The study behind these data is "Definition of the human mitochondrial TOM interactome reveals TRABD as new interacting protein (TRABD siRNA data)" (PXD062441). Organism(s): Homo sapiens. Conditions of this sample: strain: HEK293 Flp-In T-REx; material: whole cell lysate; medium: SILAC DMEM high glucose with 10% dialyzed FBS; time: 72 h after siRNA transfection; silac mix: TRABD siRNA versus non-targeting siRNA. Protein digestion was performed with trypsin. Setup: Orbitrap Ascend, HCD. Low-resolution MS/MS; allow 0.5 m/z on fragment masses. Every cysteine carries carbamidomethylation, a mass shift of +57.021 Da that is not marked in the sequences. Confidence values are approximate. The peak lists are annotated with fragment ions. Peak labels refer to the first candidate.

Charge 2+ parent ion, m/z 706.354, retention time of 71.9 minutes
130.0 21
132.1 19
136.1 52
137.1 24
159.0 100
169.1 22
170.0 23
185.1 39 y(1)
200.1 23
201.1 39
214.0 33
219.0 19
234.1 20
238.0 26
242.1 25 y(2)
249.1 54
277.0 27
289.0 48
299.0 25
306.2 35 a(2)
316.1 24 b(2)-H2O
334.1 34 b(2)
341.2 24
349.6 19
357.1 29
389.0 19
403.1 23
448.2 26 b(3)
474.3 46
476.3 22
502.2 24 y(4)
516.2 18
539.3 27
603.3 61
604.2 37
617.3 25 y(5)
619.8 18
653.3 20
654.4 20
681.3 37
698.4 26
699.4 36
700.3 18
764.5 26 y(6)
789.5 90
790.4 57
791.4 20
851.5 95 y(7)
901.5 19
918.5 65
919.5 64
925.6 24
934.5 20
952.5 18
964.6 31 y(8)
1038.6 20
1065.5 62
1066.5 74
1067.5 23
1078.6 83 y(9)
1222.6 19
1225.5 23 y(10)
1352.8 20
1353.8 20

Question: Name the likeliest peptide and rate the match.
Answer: WFNISFDIFGR[+10.0083]
Match confidence: confident

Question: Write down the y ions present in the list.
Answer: y1, y2, y4, y5, y6, y7, y8, y9 and y10.